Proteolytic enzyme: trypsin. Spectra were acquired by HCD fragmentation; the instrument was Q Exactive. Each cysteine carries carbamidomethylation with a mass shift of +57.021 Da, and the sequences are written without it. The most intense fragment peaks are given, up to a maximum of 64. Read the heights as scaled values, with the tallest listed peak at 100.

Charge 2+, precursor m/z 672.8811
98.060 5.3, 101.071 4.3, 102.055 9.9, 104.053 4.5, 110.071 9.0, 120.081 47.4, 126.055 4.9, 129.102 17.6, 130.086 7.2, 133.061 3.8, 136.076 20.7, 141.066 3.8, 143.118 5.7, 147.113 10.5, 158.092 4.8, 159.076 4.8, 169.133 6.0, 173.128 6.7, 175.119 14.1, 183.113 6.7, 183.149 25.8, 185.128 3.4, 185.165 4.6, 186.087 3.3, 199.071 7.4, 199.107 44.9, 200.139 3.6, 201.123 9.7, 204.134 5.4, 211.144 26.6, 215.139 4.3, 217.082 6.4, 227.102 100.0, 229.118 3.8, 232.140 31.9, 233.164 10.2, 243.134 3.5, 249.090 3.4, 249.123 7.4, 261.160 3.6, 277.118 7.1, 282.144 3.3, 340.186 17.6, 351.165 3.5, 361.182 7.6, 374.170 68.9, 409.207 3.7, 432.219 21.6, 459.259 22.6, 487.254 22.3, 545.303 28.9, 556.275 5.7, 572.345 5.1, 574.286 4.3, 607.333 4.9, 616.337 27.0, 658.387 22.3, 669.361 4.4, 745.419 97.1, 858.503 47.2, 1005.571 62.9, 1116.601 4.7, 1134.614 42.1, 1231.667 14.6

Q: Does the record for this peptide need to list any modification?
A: No, there is none to report.

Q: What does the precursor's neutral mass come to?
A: Applying (m/z − 1.00728) × 2 yields 1343.748 Da.

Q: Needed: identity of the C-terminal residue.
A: Arginine (R).

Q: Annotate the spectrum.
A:
102.055 imm(E)
120.081 imm(F)
158.092 y1-NH3+
173.128 internal-IS-CO
175.119 y1+
183.113 internal-IS-H2O
183.149 a2+
185.128 internal-IA
199.107 internal-PE-CO
201.123 internal-IS
211.144 b2+
227.102 internal-PE
232.140 y2+
233.164 internal-FI-CO
249.123 internal-EF-CO
261.160 internal-FI
277.118 internal-EF
340.186 b3+
361.182 y3+
374.170 internal-PEF
432.219 y4+
459.259 a4+
487.254 b4+
545.303 y5+
574.286 internal-PEFIS
607.333 y11-H2O++
616.337 y11++
658.387 y6+
669.361 b6-H2O+
745.419 y7+
858.503 y8+
1005.571 y9+
1116.601 y10-H2O+
1134.614 y10+
1231.667 y11+

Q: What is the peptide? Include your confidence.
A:
#1 IPEFISLIAEGR	secure, 99%

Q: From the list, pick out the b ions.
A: b2, b3 and b4.

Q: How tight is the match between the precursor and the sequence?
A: The error is +2.0 ppm, given a calculated m/z of 672.8797.

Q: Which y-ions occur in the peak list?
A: y1, y2, y3, y4, y5, y6, y7, y8, y9, y10 and y11.